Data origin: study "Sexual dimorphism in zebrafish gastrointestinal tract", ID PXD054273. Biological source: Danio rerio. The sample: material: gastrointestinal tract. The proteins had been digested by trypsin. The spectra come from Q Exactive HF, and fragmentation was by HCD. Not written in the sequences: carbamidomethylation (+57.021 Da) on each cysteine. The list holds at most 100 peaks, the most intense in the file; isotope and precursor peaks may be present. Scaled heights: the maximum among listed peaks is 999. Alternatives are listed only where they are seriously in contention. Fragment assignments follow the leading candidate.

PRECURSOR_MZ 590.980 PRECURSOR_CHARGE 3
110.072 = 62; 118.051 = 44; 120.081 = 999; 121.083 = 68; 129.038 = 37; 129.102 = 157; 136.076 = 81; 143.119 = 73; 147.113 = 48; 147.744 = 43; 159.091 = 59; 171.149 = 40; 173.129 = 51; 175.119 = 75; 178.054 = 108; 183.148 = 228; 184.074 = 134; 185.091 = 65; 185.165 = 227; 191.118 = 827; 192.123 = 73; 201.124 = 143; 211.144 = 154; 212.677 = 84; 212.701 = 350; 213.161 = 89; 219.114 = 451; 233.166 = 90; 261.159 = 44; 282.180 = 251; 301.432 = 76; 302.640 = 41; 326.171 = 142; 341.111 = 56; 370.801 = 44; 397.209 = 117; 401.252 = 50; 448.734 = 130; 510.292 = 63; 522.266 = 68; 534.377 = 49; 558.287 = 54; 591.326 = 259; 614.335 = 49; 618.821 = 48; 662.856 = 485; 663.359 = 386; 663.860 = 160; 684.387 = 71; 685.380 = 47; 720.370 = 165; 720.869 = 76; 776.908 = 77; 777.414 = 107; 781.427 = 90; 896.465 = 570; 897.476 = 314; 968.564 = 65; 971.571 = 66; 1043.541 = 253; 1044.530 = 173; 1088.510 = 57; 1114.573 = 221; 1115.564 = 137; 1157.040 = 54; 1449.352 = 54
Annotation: 175.119 is y1 +R; 684.387 is y5; 896.465 is y7 +PD; 448.734 is y7++; 1043.541 is y8 +F; 522.266 is y8++; 1114.573 is y9 +A; 614.335 is y10++ +L; 662.856 is y11++ +P; 720.370 is y12++ +D; 776.908 is y13++ +L; 219.114 is b2 +AF; 191.118 is a2; 183.148 is internal-PL-CO; 211.144 is internal-PL; 233.166 is internal-FL-CO; 261.159 is internal-FL; 282.180 is internal-PLA; 326.171 is internal-LDP; 397.209 is internal-DPLA; 120.081 is F immonium; 136.076 is Y immonium; 121.083 is F immonium M+1; 192.123 is a2 M+1; 663.359 is y11++ M+1; 663.860 is y11++ M+2; 720.869 is y12++ M+1; 777.414 is y13++ M+1; 897.476 is y7 M+1
Likeliest peptide: AFLDPLAFPDKYAFR (very strong, 99%)
Mods: none
Calculated monoisotopic mass: 1769.9141 Da
Explained intensity: 67%
Backbone bonds with an ion: 9 of 14
Species: Danio rerio